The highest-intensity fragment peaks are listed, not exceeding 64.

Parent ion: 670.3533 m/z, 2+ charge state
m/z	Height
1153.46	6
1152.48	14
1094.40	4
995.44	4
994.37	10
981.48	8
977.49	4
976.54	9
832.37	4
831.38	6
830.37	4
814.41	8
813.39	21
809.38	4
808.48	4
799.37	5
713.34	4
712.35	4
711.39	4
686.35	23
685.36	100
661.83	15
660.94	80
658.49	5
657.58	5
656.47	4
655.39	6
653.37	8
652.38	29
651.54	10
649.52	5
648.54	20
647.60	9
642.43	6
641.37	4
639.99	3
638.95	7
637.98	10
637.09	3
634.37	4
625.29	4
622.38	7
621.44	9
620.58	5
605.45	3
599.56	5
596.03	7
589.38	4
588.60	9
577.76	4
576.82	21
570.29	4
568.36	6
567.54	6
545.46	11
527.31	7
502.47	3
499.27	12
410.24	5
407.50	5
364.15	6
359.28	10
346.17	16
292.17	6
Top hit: YSLYKPGGDLAR
Estimated confidence: 0.99
Modified residues: none | Formula: C61H94N16O18 | Calculated monoisotopic mass: 1338.6932 Da | Error: -0.9 ppm | Intensity explained: 50% | Cleavages seen: 6 of 11 | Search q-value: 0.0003 | Protein's organism: Chlamydomonas reinhardtii | Measured neutral mass: 1338.692 Da | Residues whose order the peaks leave open: Y1-S2, P6-G7, G8-D9, L10-R12
Fragment assignments:
  685.36 y7
  660.94 p-H2O(2+)
  686.35 y7+i
  813.39 y8
  346.17 b3-H2O
  499.27 a4
  545.46 y10(2+)
  359.28 y3
  976.54 y9
  981.48 b9
  814.41 y8+i
  527.31 b4
  364.15 b3
  655.39 b5
  977.49 y9+i
  809.38 b7
  570.29 y6-H2O

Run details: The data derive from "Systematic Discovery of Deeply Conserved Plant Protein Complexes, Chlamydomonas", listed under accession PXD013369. The sample originates from Chlamydomonas reinhardtii. The sample: run type: fraction series; material: whole cells; fraction: 50. The enzyme used for digestion was trypsin. Dissociation method: CID. MS2 resolution: low (0.5 m/z tolerance).